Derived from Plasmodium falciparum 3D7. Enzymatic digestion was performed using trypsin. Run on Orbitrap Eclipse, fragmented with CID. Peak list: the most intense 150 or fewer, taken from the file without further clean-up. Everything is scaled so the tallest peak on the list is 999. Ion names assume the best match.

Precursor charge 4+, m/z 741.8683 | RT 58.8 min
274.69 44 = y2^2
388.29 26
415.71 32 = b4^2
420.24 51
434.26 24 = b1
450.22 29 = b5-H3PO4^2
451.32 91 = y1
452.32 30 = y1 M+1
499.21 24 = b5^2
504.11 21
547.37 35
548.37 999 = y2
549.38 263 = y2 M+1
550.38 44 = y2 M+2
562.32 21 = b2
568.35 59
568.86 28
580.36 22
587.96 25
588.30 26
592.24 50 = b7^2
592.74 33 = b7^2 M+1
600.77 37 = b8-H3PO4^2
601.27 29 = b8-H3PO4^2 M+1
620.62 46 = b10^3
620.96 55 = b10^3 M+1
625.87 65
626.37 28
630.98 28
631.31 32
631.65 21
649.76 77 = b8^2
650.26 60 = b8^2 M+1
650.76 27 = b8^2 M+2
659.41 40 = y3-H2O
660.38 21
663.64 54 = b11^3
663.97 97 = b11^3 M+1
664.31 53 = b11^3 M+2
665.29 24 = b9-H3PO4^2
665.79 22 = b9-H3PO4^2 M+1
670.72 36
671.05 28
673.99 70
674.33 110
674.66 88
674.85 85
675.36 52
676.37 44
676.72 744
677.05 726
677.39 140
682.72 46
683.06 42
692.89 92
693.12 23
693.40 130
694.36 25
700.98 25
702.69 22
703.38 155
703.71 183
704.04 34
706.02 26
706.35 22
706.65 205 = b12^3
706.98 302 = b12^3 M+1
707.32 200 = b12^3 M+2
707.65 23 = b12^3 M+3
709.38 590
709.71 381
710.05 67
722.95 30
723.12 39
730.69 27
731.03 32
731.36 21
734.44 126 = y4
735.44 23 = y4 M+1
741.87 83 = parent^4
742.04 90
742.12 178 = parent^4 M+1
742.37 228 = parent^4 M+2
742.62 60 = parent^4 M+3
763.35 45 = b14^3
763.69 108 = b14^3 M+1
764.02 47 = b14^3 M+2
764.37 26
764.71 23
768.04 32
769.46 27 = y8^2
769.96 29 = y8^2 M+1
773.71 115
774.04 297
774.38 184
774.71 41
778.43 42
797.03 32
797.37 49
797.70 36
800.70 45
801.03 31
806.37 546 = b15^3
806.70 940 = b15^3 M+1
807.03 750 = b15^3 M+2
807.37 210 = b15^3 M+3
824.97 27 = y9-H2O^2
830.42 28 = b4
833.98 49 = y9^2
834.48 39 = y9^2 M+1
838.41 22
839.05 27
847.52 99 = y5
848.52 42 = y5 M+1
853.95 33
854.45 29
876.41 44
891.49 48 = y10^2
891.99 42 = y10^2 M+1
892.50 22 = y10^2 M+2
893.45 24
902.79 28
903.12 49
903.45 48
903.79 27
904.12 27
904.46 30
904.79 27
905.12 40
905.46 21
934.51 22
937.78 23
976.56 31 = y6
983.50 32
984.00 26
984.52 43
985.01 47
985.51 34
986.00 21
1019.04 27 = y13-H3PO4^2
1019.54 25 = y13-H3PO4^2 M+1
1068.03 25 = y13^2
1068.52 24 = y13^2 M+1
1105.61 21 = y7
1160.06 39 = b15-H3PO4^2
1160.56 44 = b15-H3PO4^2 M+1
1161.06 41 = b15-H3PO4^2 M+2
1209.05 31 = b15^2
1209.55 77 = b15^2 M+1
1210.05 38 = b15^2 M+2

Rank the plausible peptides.
(+304.21)-EQMHS(+79.97)GEDEK(+304.21)EELGEPK(+304.21)
Estimated probability: 99%